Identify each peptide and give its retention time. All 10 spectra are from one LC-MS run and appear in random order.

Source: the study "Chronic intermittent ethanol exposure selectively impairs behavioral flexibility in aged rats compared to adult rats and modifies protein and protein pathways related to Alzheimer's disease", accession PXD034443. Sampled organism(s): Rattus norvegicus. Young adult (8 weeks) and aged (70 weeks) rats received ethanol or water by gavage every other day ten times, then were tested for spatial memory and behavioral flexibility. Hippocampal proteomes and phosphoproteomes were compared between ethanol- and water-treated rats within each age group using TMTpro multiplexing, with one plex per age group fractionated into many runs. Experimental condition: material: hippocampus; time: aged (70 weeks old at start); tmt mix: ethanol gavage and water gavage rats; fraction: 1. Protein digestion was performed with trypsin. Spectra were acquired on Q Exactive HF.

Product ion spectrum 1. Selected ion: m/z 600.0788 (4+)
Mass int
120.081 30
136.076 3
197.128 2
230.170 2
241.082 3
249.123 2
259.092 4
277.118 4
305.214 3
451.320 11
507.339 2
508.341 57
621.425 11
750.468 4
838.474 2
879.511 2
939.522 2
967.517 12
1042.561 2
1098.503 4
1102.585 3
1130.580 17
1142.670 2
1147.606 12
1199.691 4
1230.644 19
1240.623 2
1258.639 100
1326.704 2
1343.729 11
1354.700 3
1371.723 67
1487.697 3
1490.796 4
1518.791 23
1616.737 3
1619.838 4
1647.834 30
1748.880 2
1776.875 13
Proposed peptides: {"(tmtpro)-RFTEEYQLFEELGK(tmtpro)": "99%"}
Ion assignments:
b7	1258.639
b8	1371.723
y2	508.341
imm(F)	120.081
b10	1647.834
b9	1518.791
a7	1230.644
b6	1130.580
b11	1776.875
b5	967.517
y3	621.425
a8	1343.729
y1	451.320
a9	1490.796
int. FE	277.118
y4	750.468
a10	1619.838
int. EE	259.092
imm(Y)	136.076
b8-NH3	1354.700
cleaved tag	305.214
int. EE-H2O	241.082
a6	1102.585
a11	1748.880
y5	879.511
int. FT	249.123
a5	939.522
b7-H2O	1240.623
b4	838.474
Elution time: 80.9 minutes

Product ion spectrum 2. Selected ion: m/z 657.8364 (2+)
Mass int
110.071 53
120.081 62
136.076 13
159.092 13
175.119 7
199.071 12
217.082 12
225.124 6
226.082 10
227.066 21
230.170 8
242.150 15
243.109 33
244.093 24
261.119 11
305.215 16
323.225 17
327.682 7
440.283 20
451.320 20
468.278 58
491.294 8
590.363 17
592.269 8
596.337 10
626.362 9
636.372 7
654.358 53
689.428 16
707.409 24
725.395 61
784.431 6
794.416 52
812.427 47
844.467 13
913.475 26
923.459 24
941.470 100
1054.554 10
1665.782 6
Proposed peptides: {"(tmtpro)-YWASELQN": "99%"}
Ion assignments:
b5	941.470
b3	725.395
b1	468.278
b2	654.358
b4-H2O	794.416
b4	812.427
y2-H2O	243.109
a5	913.475
y2-NH3	244.093
b5-H2O	923.459
a1	440.283
cleaved tag	305.215
int. LQ	242.150
imm(Y)	136.076
imm(W)	159.092
int. SE-H2O	199.071
int. SE	217.082
y2	261.119
b6	1054.554
a2	626.362
a4	784.431
Elution time: 73.3 minutes

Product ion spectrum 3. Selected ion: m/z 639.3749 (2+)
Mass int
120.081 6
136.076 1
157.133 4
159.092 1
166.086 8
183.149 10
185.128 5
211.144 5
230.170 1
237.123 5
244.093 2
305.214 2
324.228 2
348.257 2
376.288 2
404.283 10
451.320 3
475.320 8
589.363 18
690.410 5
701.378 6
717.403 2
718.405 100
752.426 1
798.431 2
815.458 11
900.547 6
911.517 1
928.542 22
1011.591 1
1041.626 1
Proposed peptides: {"(tmtpro)-VANEPILAF": "99%"}
Ion assignments:
b4	718.405
b6	928.542
b3	589.363
b5	815.458
int. PI-CO	183.149
b1	404.283
b2	475.320
y1	166.086
a6	900.547
b4-NH3	701.378
imm(F)	120.081
a4	690.410
y2	237.123
int. LA	185.128
int. PI	211.144
int. LA-CO	157.133
b5-NH3	798.431
a1	376.288
int. PIL	324.228
cleaved tag	305.214
int. NE	244.093
b6-NH3	911.517
b7	1041.626
Elution time: 96.7 minutes

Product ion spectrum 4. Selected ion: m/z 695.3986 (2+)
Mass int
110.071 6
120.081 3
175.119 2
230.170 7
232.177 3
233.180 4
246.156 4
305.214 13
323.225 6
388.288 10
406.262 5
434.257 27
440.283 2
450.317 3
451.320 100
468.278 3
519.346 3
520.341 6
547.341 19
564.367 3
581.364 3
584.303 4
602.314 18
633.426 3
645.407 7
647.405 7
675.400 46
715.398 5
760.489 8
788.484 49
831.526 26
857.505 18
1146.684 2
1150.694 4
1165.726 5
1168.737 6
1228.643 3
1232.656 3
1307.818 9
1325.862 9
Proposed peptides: {"(tmtpro)-EAVAIC(triox)K(tmtpro)": "90%"}
Ion assignments:
y1	451.320
b5	788.484
b4	675.400
b1	434.257
y2	602.314
cleaved tag	305.214
a5	760.489
a4	647.405
a1	406.262
y3	715.398
y2-H2O	584.303
Elution time: 68.5 minutes

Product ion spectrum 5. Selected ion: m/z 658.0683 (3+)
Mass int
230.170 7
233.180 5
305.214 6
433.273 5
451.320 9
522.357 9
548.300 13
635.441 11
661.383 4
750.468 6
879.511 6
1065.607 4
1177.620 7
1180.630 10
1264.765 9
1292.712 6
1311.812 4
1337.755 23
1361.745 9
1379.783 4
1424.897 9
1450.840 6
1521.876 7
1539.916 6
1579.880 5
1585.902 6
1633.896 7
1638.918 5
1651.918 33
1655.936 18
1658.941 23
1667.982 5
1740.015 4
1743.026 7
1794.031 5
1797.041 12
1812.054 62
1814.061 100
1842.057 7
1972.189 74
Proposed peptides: {"(tmtpro)-QDIK(tmtpro)EDIAK(tmtpro)": "99%"}
Ion assignments:
parent	1972.189
b6	1337.755
b2	548.300
y3	635.441
y2	522.357
y1	451.320
y7	1424.897
b8	1521.876
b7	1450.840
y5	879.511
cleaved tag	305.214
y4	750.468
y8	1539.916
b1	433.273
y6	1311.812
b3	661.383
Elution time: 49.6 minutes

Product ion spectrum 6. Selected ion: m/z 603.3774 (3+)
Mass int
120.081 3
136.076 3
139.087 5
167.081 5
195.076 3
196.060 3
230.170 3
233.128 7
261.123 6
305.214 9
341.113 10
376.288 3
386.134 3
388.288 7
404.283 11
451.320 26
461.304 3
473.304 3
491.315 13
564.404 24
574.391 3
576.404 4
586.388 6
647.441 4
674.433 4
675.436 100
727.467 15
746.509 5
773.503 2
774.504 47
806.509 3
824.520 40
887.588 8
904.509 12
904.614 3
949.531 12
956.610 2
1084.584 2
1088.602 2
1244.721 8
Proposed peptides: {"(tmtpro)-VSLAVLN(-nh3)PYIK(tmtpro)": "90%"}
Ion assignments:
b4	675.436
b5	774.504
y4	824.520
y1	451.320
y2	564.404
y3	727.467
b2	491.315
y5-NH3	904.509
b1	404.283
cleaved tag	305.214
b6	887.588
b9	1244.721
int. PY-CO	233.128
int. PY	261.123
b3-H2O	586.388
a5	746.509
int. N(-nh3)P-CO	167.081
a4	647.441
a3	576.404
y4-H2O	806.509
b2-H2O	473.304
imm(Y)	136.076
a1	376.288
int. N(-nh3)P	195.076
Elution time: 89.5 minutes

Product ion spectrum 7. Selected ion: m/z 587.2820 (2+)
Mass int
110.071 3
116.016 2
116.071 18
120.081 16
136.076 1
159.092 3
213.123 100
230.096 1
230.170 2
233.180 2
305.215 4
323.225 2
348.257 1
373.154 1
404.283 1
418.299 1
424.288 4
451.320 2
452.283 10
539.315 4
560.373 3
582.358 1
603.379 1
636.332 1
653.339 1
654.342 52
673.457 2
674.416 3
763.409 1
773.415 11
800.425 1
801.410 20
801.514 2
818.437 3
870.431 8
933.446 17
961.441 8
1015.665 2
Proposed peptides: {"(tmtpro)-FSDFC(cam)PP": "99%"}
Ion assignments:
y2	213.123
b3	654.342
b4	801.410
y1	116.071
a5	933.446
imm(F)	120.081
a4	773.415
b1	452.283
b5	961.441
b2	539.315
cleaved tag	305.215
a1	424.288
b3-H2O	636.332
y3	373.154
Elution time: 81.3 minutes

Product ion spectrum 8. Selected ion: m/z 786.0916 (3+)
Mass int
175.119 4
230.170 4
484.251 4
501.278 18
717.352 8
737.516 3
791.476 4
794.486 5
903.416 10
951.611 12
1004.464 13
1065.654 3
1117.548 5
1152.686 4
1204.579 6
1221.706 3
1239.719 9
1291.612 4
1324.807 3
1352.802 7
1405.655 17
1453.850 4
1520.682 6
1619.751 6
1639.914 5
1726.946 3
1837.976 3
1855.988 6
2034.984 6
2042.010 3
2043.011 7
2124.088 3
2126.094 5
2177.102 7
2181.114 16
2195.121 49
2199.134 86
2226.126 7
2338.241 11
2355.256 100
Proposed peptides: {"(tmtpro)-K(tmtpro)VDNSSLTGESEPQTR": "99%"}
Ion assignments:
y4	501.278
y13	1405.655
y9	1004.464
b3	951.611
y8	903.416
b6	1239.719
y6	717.352
b7	1352.802
b12	1855.988
y14	1520.682
y15	1619.751
y11	1204.579
b10	1639.914
y10	1117.548
y4-NH3	484.251
y1	175.119
b8	1453.850
y12	1291.612
b5	1152.686
b6-H2O	1221.706
b4	1065.654
b12-H2O	1837.976
b1	737.516
a7	1324.807
b11	1726.946
Elution time: 35.0 minutes

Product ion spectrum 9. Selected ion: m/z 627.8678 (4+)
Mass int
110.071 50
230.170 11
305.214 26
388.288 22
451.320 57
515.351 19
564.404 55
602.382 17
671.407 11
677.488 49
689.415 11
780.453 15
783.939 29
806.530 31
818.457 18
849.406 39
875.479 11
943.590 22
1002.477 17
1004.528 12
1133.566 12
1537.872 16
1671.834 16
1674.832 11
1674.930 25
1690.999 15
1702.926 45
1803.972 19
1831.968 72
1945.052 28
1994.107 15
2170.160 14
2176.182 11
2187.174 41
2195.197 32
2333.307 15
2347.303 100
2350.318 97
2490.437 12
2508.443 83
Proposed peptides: {"(tmtpro)-PLSSEGEEK(tmtpro)HEILK(tmtpro)": "99%"}
Ion assignments:
parent	2508.443
b11	1831.968
y1	451.320
y2	564.404
imm(H)	110.071
y3	677.488
b10	1702.926
y4	806.530
b12	1945.052
cleaved tag	305.214
a10	1674.930
y5	943.590
b2	515.351
a11	1803.972
b5	818.457
b3	602.382
y9	1690.999
y12	1994.107
b7	1004.528
b8	1133.566
b6	875.479
b4-H2O	671.407
b4	689.415
Elution time: 48.5 minutes

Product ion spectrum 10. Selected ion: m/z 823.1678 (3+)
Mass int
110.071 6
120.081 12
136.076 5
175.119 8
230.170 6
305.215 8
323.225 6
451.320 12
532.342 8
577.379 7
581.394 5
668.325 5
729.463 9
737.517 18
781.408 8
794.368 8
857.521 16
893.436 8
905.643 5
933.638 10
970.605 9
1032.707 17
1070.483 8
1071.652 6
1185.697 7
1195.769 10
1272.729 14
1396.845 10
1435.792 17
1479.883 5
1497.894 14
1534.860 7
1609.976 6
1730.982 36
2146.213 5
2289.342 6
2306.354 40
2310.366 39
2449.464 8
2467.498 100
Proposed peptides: {"(tmtpro)-K(tmtpro)PVVYSNTIQSLAAIVR": "99%"}
Ion assignments:
parent	2467.498
y16	1730.982
b1	737.517
y13	1435.792
b4	1032.707
y8	857.521
b8	1497.894
y12	1272.729
b3	933.638
b7	1396.845
b5	1195.769
y9	970.605
y7	729.463
y1	175.119
cleaved tag	305.215
y14	1534.860
y11	1185.697
y10	1071.652
a3	905.643
imm(Y)	136.076
b8-H2O	1479.883
Elution time: 83.2 minutes